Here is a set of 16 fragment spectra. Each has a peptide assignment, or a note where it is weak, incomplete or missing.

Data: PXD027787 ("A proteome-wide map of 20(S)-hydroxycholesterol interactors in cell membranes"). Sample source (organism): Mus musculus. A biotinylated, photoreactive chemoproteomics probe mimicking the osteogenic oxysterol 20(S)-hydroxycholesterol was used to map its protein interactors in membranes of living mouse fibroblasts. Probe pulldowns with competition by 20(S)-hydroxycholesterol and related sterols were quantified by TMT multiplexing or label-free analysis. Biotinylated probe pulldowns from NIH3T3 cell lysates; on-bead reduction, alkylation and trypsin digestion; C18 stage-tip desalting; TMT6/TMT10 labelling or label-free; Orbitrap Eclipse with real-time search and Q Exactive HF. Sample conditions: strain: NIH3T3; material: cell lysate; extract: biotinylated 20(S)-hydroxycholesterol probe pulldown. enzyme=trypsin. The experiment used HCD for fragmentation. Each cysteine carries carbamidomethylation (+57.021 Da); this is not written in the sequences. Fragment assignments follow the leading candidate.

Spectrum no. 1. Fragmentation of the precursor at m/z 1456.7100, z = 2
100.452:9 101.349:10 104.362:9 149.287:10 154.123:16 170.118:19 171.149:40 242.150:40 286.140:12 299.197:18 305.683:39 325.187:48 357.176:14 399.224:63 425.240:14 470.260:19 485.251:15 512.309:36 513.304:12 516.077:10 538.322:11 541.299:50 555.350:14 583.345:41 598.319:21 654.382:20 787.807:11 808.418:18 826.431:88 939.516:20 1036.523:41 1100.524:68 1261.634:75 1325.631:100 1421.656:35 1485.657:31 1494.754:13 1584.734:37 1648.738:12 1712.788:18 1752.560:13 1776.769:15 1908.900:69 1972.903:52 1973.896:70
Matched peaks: {"y3": 485.251, "y9": 1100.524, "y11": 1325.631, "y12": 1485.657, "y13": 1648.738, "y14": 1776.769, "y16": 1972.903, "b4": 399.224, "b5": 512.309, "b6": 583.345, "b7": 654.382, "b9": 826.431, "b10": 939.516, "y9-CH4SO": 1036.523, "y11-CH4SO": 1261.634, "y12-CH4SO": 1421.656, "y13-CH4SO": 1584.734, "y14-CH4SO": 1712.788, "y16-CH4SO": 1908.900, "b9-H2O": 808.418, "a6": 555.350, "internal GLA": 242.150, "internal DIG": 286.140, "internal PVQ": 325.187, "internal AGDI": 357.176, "internal DIPV": 425.240, "y16 iso1": 1973.896}
Assignment: LDIGLAAGDIPVQYCPQPTNGM[Oxidation]VYFR isolated at M+1 [0.90]
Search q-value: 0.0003 | Neutral mass: 2911.405 Da (M+1 peak)

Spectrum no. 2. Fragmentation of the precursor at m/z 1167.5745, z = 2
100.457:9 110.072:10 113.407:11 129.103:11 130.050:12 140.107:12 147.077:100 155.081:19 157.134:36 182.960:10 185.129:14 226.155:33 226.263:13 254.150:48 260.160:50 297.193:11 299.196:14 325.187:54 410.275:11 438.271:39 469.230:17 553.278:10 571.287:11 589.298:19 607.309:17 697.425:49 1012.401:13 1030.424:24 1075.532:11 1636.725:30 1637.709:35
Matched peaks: {"y1": 147.077, "y2": 260.160, "y7": 697.425, "b5": 607.309, "b9": 1075.532, "b15": 1636.725, "y1-NH3": 130.050, "b5-H2O": 589.298, "internal PGV": 254.150, "internal PGVA": 325.187, "internal PGVAL": 438.271, "internal PIEE": 469.230}
Assignment: EKFTTPIEETGGEGCPGVALIQ isolated at M+1 [0.60]
Neutral mass: 2333.134 Da (M+1 peak)

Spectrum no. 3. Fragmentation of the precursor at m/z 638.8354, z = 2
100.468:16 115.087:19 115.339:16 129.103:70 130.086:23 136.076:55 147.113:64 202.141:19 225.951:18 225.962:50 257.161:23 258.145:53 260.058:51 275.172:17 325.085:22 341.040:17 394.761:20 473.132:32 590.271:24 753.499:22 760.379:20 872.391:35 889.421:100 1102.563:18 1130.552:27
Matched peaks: {"y1": 147.113, "y2": 275.172, "b4": 590.271, "b6": 760.379, "b7": 889.421, "b9": 1130.552, "y1-H2O": 129.103, "y1-NH3": 130.086, "y2-H2O": 257.161, "y2-NH3": 258.145, "b7-NH3": 872.391, "a9": 1102.563}
Assignment: [Carbamyl]-RNEFLGELQK [0.55]
Neutral mass: 1275.656 Da

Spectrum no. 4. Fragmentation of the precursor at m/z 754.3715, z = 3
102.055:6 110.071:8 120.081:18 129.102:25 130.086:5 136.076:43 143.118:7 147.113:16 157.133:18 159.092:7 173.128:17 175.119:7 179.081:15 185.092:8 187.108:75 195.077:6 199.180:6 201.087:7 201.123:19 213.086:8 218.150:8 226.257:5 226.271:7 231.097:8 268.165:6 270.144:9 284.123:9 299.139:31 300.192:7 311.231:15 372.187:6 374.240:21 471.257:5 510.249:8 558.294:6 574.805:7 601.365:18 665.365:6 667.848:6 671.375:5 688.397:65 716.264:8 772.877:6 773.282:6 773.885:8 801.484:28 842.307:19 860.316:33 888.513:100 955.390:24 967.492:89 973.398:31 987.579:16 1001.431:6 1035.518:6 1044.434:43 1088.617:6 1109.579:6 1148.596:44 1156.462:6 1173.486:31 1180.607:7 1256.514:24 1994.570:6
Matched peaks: {"y1": 147.113, "y2": 218.150, "y4": 374.240, "y6": 601.365, "y7": 688.397, "y8": 801.484, "y9": 888.513, "y10": 987.579, "y11": 1088.617, "b5": 716.264, "b6": 773.282, "b7": 860.316, "b8": 973.398, "b9": 1044.434, "b10": 1173.486, "y1-H2O": 129.102, "y1-NH3": 130.086, "y2-NH3": 201.123, "y3-NH3": 300.192, "y7-NH3": 671.375, "b7-H2O": 842.307, "b8-H2O": 955.390, "b10-NH3": 1156.462, "b11-H2O": 1256.514, "a1": 179.081, "internal VS": 187.108, "internal AE": 201.087, "internal ET-H2O": 213.086, "internal ET": 231.097, "internal SNLG": 372.187, "imm. E": 102.055, "imm. H": 110.071, "imm. Y": 136.076}
Assignment: [Carbamyl]-YENHEGSLAETVSISNLGVAK [0.60]
Neutral mass: 2260.093 Da

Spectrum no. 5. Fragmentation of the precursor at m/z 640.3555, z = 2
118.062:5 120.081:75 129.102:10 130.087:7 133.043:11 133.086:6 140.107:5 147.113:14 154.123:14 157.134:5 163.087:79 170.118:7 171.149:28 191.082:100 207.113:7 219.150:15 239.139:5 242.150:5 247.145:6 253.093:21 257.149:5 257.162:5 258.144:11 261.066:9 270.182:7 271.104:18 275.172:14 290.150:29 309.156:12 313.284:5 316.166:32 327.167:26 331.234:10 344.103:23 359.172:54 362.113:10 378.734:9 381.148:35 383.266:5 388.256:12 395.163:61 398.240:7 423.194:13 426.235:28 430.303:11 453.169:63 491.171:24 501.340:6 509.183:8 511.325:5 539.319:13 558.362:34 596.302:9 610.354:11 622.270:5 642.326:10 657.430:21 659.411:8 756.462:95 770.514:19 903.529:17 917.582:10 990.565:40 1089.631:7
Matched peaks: {"y1": 147.113, "y3": 331.234, "y4": 430.303, "y5": 558.362, "y6": 659.411, "y7": 756.462, "y7++": 378.734, "y8": 903.529, "y9": 990.565, "y10": 1089.631, "b1": 191.082, "b2": 290.150, "y1-H2O": 129.102, "y1-NH3": 130.087, "b3-H2O": 359.172, "a1": 163.087, "internal PTQ-H2O": 309.156, "internal PTQ": 327.167, "internal PTQV": 426.235, "internal PTQVL": 539.319, "internal PTQVLA": 610.354, "imm. F": 120.081}
Assignment: [Carbamyl]-FVSFPTQVLAK [0.85]
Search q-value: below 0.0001 | Neutral mass: 1278.696 Da

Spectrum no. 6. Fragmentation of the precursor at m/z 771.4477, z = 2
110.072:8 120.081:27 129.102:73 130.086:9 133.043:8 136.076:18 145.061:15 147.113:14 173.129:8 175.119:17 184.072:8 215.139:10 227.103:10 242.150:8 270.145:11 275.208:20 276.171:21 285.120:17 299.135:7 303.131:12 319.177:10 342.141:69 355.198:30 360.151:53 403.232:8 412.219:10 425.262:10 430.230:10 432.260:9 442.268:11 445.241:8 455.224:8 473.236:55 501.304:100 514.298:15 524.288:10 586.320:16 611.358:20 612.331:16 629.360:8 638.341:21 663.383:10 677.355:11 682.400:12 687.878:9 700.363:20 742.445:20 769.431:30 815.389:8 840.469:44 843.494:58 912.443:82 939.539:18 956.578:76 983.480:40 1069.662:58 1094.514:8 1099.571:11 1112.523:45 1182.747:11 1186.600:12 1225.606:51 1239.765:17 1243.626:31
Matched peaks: {"y1": 147.113, "y2": 275.208, "y4": 501.304, "y5": 629.360, "y6": 742.445, "y7": 843.494, "y8": 956.578, "y9": 1069.662, "y10": 1182.747, "y11": 1239.765, "b1": 145.061, "b3": 303.131, "b4": 360.151, "b5": 473.236, "b6": 586.320, "y1-H2O": 129.102, "y1-NH3": 130.086, "y5-H2O": 611.358, "y5-NH3": 612.331, "b2-H2O": 184.072, "b3-H2O": 285.120, "b4-H2O": 342.141, "b5-H2O": 455.224, "a5": 445.241, "internal LT": 215.139, "internal PE": 227.103, "internal LQ": 242.150, "internal PEK": 355.198}
Assignment: [Carbamyl]-TGTGLLLTLQPEKK [0.90]
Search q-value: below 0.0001 | Neutral mass: 1540.881 Da

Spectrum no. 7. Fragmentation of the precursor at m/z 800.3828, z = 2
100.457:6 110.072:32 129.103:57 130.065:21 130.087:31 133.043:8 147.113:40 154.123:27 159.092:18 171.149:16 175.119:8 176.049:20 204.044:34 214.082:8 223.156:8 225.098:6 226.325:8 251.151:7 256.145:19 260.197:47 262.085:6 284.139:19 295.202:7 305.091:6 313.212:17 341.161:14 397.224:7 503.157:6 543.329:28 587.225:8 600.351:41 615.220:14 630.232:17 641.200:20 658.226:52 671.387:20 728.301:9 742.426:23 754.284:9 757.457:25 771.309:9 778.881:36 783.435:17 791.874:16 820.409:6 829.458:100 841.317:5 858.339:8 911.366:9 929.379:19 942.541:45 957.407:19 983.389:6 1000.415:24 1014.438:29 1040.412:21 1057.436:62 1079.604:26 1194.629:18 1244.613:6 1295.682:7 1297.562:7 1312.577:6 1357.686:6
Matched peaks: {"y1": 147.113, "y2": 260.197, "y4": 543.329, "y5": 600.351, "y6": 671.387, "y7": 742.426, "y8": 829.458, "y9": 942.541, "y10": 1079.604, "y11": 1194.629, "y12": 1295.682, "b1": 204.044, "b2": 305.091, "b5": 658.226, "b6": 771.309, "b7": 858.339, "b8": 929.379, "b9": 1000.415, "b10": 1057.436, "y1-H2O": 129.103, "y1-NH3": 130.087, "b4-H2O": 503.157, "b8-H2O": 911.366, "a1": 176.049, "a5": 630.232, "parent-NH3++": 791.874, "internal HI-CO": 223.156, "internal HI": 251.151, "internal PW-CO": 256.145, "internal PW": 284.139, "internal GPW": 341.161, "internal PWL": 397.224, "imm. H": 110.072, "imm. C(cam)": 133.043, "imm. W": 159.092}
Assignment: [Carbamyl]-CTTDHISAAGPWLK [0.85]
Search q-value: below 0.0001 | Neutral mass: 1598.751 Da

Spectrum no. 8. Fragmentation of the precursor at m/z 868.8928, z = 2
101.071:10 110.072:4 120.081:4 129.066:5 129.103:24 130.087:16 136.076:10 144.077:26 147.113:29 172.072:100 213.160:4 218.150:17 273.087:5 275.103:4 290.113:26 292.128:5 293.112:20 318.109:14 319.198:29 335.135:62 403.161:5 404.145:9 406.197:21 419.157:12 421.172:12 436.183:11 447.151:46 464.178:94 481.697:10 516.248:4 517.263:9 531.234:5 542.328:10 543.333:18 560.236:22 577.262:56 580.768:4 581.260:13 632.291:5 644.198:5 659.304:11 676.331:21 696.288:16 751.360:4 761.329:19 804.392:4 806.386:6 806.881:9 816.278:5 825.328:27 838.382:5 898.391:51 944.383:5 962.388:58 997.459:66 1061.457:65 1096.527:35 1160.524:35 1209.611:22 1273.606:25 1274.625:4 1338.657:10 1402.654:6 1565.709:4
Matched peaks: {"y1": 147.113, "y2": 218.150, "y3": 319.198, "y5": 581.260, "y6": 696.288, "y7": 825.328, "y8": 962.388, "y8++": 481.697, "y9": 1061.457, "y9++": 531.234, "y10": 1160.524, "y10++": 580.768, "y11": 1273.606, "y12": 1402.654, "y13": 1565.709, "b1": 172.072, "b2": 335.135, "b3": 464.178, "b4": 577.262, "b5": 676.331, "y1-H2O": 129.103, "y1-NH3": 130.087, "y5-CH4SO": 517.263, "y6-CH4SO": 632.291, "y7-CH4SO": 761.329, "y8-CH4SO": 898.391, "y8-H2O": 944.383, "y9-CH4SO": 997.459, "y10-CH4SO": 1096.527, "y11-CH4SO": 1209.611, "y12-CH4SO": 1338.657, "b2-NH3": 318.109, "b3-NH3": 447.151, "b4-NH3": 560.236, "b5-NH3": 659.304, "a1": 144.077, "a3": 436.183, "internal LV": 213.160, "internal YE-H2O": 275.103, "internal YE": 293.112, "internal YEL": 406.197, "imm. Q": 101.071, "imm. H": 110.072, "imm. Y": 136.076}
Assignment: [Carbamyl]-QYELVVHEDM[Oxidation]DTAK [0.90]
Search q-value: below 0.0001 | Neutral mass: 1735.771 Da

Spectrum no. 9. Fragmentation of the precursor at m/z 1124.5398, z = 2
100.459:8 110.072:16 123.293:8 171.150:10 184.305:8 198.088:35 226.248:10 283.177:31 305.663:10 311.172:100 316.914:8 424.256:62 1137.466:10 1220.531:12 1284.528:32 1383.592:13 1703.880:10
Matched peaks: {"y9": 1137.466, "y10": 1284.528, "y11": 1383.592, "b2": 198.088, "b3": 311.172, "b4": 424.256, "y10-CH4SO": 1220.531, "a3": 283.177, "imm. H": 110.072}
Assignment: [Carbamyl]-GPLLVQDVVFTDEM[Oxidation]AHFDR [0.40]
Neutral mass: 2247.065 Da

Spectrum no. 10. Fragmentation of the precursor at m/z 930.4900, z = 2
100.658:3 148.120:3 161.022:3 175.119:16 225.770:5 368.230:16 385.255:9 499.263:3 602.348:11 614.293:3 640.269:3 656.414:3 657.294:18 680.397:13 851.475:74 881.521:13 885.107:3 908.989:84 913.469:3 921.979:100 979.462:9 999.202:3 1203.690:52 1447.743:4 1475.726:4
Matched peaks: {"y1": 175.119, "y3": 385.255, "y6": 656.414, "y8": 881.521, "y11": 1203.690, "y11++": 602.348, "y12++": 680.397, "y15++": 851.475, "b5": 657.294, "b8": 979.462, "b13": 1475.726, "y3-NH3": 368.230, "b5-NH3": 640.269, "parent-NH3++": 921.979, "internal VNER": 499.263}
Assignment: [Carbamyl]-DVNERPPQPQASIPLR [0.40]
Neutral mass: 1858.965 Da

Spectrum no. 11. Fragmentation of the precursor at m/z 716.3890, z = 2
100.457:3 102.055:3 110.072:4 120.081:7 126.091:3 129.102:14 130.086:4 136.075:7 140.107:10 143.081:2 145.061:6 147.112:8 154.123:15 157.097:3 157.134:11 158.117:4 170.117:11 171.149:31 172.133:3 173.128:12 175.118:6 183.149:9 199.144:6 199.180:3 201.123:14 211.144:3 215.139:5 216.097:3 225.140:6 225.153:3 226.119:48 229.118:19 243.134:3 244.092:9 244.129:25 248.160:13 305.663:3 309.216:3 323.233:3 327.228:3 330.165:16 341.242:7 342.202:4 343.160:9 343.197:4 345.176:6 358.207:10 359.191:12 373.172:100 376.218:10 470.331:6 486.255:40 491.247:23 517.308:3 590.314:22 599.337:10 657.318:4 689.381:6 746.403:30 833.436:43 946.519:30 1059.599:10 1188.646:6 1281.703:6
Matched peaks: {"y1": 147.112, "y2": 248.160, "y3": 376.218, "y4": 491.247, "y5": 590.314, "y6": 689.381, "y7": 746.403, "y8": 833.436, "y9": 946.519, "y10": 1059.599, "y11": 1188.646, "b1": 145.061, "b2": 244.129, "b3": 373.172, "b4": 486.255, "b5": 599.337, "y1-H2O": 129.102, "y1-NH3": 130.086, "y3-H2O": 358.207, "y3-NH3": 359.191, "b2-H2O": 226.119, "a3": 345.176, "internal GV": 157.097, "internal VV-CO": 171.149, "internal LS-CO": 173.128, "internal VV": 199.144, "internal LS": 201.123, "internal EL-CO": 215.139, "internal DQ-CO": 216.097, "internal VE": 229.118, "internal EL": 243.134, "internal DQ": 244.092, "internal VEL": 342.202, "internal VDQ": 343.160, "internal SGVV": 343.197, "imm. E": 102.055}
Assignment: [Carbamyl]-TVELLSGVVDQTK [0.90]
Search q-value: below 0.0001 | Neutral mass: 1430.763 Da

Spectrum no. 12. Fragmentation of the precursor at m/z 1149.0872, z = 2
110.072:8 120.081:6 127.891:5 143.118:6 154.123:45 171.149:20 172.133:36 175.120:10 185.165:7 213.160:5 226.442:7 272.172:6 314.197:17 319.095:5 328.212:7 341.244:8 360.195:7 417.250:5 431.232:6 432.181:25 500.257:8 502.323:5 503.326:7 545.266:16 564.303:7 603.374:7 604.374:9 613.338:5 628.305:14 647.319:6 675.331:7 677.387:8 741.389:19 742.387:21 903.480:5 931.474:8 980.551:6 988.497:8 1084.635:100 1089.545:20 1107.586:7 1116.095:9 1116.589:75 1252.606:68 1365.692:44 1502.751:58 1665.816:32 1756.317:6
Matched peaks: {"y1": 175.120, "y3": 417.250, "y5": 675.331, "y8": 988.497, "y9": 1089.545, "y10": 1252.606, "y11": 1365.692, "y12": 1502.751, "y13": 1665.816, "b2": 213.160, "b3": 360.195, "b4": 431.232, "b8": 931.474, "b5-H2O": 500.257, "b6-H2O": 613.338, "a2": 185.165, "a8": 903.480, "parent-CH4SO++": 1116.589, "imm. H": 110.072}
Assignment: LVM[Oxidation]ASLYHIYTALEEEIER isolated at M+1 [0.99]
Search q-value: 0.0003 | Neutral mass: 2296.160 Da (M+1 peak)

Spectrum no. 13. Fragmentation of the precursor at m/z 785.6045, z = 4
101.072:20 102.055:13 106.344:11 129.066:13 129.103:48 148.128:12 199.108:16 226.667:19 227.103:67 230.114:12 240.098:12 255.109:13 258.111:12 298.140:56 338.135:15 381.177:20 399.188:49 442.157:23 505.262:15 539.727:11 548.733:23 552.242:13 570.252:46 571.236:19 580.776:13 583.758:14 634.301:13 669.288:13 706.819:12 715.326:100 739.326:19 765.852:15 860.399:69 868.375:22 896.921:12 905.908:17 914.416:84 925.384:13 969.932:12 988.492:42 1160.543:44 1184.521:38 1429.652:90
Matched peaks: {"y4": 505.262, "y5": 634.301, "y7": 860.399, "y8": 988.492, "y10": 1160.543, "y10++": 580.776, "y13": 1429.652, "y13++": 715.326, "y14++": 765.852, "y17++": 914.416, "b2": 258.111, "b12": 1184.521, "y1-H2O": 129.103, "y13-NH3++": 706.819, "y17-NH3++": 905.908, "y18-NH3++": 969.932, "b2-H2O": 240.098, "b5-H2O": 570.252, "b5-NH3": 571.236, "b7-NH3": 739.326, "b8-NH3": 868.375, "b9-NH3": 925.384, "b11-NH3++": 548.733, "b12-H2O++": 583.758, "a1": 101.072, "a2": 230.114, "internal GA": 129.066, "internal TP": 199.108, "internal PE": 227.103, "internal PAE": 298.140, "internal PEAT": 399.188, "internal PGDGD": 442.157, "imm. E": 102.055}
Assignment: QESKDPAEGNGAQPEATPGDGDKPEETQEK [0.90]
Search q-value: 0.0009 | Neutral mass: 3138.389 Da

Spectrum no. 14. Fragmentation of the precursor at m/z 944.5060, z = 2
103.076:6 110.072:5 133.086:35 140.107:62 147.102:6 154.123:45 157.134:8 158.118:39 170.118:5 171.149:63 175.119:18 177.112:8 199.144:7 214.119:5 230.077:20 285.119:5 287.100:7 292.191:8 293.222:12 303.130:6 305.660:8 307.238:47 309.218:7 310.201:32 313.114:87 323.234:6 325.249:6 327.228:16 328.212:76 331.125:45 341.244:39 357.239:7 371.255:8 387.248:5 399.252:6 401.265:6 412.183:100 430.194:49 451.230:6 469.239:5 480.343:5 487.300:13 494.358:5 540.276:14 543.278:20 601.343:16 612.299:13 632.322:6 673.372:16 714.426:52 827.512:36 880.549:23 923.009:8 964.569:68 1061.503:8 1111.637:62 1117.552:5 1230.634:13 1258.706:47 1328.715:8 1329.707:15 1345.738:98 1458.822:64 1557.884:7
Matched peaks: {"y1": 175.119, "y5": 487.300, "y6": 601.343, "y7": 714.426, "y8": 827.512, "y9": 964.569, "y10": 1111.637, "y11": 1258.706, "y12": 1345.738, "y12++": 673.372, "y13": 1458.822, "y14": 1557.884, "b2": 230.077, "b3": 331.125, "b4": 430.194, "b5": 543.278, "b9": 1061.503, "y12-NH3": 1328.715, "b3-H2O": 313.114, "b4-H2O": 412.183, "b6-H2O": 612.299, "a3": 303.130, "imm. H": 110.072}
Assignment: [Carbamyl]-DATVLSFFHILNGAALR [0.80]
Neutral mass: 1886.997 Da

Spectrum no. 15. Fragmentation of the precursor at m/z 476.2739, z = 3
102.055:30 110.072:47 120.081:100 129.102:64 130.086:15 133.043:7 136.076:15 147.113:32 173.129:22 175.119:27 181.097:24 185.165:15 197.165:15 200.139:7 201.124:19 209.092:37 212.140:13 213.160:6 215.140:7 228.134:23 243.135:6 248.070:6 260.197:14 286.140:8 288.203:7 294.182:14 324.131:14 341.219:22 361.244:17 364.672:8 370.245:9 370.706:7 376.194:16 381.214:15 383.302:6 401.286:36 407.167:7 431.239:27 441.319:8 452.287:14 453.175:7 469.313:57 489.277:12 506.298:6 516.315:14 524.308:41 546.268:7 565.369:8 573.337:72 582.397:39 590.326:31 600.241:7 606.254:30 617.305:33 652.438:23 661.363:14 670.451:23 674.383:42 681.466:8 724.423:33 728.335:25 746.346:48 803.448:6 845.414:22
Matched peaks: {"y1": 147.113, "y2": 294.182, "y3": 431.239, "y4": 546.268, "y5": 617.305, "y6": 746.346, "y7": 845.414, "b3": 370.245, "b4": 469.313, "b5": 582.397, "b6": 681.466, "y1-H2O": 129.102, "y1-NH3": 130.086, "y6-H2O": 728.335, "y6-H2O++": 364.672, "b4-NH3": 452.287, "b5-NH3": 565.369, "a4": 441.319, "internal ADH": 324.131, "internal IQV": 341.219, "internal EADH": 453.175, "imm. E": 102.055, "imm. H": 110.072, "imm. F": 120.081}
Assignment: KIQVLVEADHFK [0.99]
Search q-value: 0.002 | Neutral mass: 1425.800 Da

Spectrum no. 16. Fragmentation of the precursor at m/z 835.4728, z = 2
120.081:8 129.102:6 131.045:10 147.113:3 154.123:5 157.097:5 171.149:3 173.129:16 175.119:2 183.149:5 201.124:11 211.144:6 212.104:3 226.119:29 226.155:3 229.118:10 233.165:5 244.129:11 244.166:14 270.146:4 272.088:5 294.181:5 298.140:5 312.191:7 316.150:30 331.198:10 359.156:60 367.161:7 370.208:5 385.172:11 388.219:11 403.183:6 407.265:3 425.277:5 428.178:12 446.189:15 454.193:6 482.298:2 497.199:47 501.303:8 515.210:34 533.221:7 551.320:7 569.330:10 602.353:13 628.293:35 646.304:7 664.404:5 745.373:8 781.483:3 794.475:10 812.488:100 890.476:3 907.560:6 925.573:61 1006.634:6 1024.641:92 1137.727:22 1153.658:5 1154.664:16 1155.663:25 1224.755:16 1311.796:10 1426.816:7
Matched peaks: {"y1": 147.113, "y2": 244.166, "y3": 331.198, "y4": 388.219, "y5": 501.303, "y6": 602.353, "y8": 812.488, "y9": 925.573, "y10": 1024.641, "y11": 1137.727, "y12": 1224.755, "y13": 1311.796, "y14": 1426.816, "b1": 131.045, "b2": 244.129, "b3": 359.156, "b4": 446.189, "b5": 533.221, "b6": 646.304, "b7": 745.373, "y1-H2O": 129.102, "y2-H2O": 226.155, "y4-H2O": 370.208, "y8-H2O": 794.475, "y9-H2O": 907.560, "y10-H2O": 1006.634, "b2-H2O": 226.119, "b4-H2O": 428.178, "b5-H2O": 515.210, "b6-H2O": 628.293, "internal SI-CO": 173.129, "internal LP-CO": 183.149, "internal SI": 201.124, "internal LP": 211.144, "internal ID": 229.118, "internal PLT-H2O": 294.181, "internal IDS-H2O": 298.140, "internal PLT": 312.191, "internal IDS": 316.150, "internal IDSS": 403.183, "internal LPLT": 425.277, "internal PLTLG": 482.298, "internal PLTLGS": 569.330}
Assignment: [Carbamyl]-SIDSSIVLPLTLGSPK [0.90]
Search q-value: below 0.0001 | Neutral mass: 1668.931 Da